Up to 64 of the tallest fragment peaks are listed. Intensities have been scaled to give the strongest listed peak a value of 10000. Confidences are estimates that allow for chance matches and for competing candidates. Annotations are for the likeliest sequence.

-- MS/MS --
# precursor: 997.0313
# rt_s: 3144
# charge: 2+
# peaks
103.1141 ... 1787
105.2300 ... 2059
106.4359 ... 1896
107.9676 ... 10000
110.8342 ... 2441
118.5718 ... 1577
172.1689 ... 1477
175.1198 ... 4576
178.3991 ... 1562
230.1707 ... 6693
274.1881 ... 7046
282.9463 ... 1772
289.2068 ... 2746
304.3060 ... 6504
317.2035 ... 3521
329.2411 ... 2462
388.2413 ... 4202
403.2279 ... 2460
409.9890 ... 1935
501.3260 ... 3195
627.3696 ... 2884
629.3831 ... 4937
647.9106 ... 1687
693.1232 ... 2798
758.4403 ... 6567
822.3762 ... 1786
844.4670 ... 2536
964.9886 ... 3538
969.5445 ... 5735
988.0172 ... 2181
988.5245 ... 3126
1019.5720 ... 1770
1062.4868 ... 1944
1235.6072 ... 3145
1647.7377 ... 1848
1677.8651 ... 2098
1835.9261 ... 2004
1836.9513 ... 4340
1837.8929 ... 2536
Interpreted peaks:
mz,ion
175.1198,y1+
274.1881,y2+
403.2279,y3+
758.4403,y6+
317.2035,b1+
388.2413,b2+
501.3260,b3+
629.3831,b4+
844.4670,b6+
1235.6072,b9+
289.2068,a1+
988.0172,p-H2O++
988.5245,p-NH3++
230.1707,cleaved tag
Peptide: (+229.16)-SALQSQFEDLLEEVR
Confidence in the match: 0.99
PTMs: a TMT 6/10/11-plex tag on the N-terminus
Explained intensity: 45%
Bonds covered: 9 of 14
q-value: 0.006

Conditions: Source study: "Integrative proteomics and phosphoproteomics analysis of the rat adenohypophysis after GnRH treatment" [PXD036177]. Species of origin: Rattus norvegicus. Experimental condition: material: adenohypophysis; multiplexed conditions: negative control and GnRH (gonadorelin) treated. Protein cleavage by trypsin. The measurements used Q Exactive HF as the mass spectrometer and HCD for fragmentation.